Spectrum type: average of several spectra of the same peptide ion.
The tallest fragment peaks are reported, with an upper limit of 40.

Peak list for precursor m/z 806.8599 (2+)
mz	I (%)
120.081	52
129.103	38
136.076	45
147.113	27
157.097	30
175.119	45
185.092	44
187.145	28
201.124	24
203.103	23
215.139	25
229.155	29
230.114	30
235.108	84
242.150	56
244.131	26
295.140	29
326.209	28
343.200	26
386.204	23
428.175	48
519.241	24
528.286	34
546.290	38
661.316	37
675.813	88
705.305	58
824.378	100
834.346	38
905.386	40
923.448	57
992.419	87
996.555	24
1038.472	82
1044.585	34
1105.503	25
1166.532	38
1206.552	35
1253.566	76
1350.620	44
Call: DFPSQDVYDELER
Match probability: 0.99
PTMs: none
Chemical formula: C70H101N17O27
Share of listed intensity explained: 55%
From protein: UPF0162 protein YchA (ychA, P0AGM5)
Protein positions: 28-40
Species: Escherichia coli
Ion assignments: y1 (175.12), y4 (546.29), y5 (661.32), y6 (824.38), y7 (923.45), y8 (1038.47), y9 (1166.53), y10 (1253.57), y11 (1350.62), y11^2 (675.81), y4-H2O (528.29), a2 (235.11), int. PS-CO (157.10), int. PS (185.09), int. PSQD (428.18), immonium F (120.08), immonium Y (136.08)

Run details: Source species: Escherichia coli. The experiment used HCD for fragmentation.